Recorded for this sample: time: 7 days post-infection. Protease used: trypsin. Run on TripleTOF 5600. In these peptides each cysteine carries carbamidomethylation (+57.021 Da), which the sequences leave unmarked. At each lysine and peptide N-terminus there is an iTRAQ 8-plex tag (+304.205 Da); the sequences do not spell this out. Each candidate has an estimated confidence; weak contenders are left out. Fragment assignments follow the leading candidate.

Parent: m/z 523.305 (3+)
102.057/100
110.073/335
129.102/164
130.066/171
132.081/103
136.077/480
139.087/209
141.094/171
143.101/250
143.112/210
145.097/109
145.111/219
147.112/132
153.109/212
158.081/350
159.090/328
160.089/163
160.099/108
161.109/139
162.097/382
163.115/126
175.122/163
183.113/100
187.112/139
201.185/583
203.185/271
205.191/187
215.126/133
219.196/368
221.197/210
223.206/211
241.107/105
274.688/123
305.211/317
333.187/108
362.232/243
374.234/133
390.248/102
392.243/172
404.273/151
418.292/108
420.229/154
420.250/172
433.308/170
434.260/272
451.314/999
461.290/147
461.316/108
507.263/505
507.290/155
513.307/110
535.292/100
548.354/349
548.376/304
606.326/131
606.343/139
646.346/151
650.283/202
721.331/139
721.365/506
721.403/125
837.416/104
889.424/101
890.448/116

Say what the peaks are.
- 451.314: y1 +K
- 548.376: y2 +P
- 274.688: y2^2+
- 392.243: b1 +S
- 507.263: b2 +D
- 606.343: b3 +V
- 721.365: b4 +D
- 433.308: y1-H2O
- 305.211: whole tag

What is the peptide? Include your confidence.
SDVDVSLPK
Confidence: 98%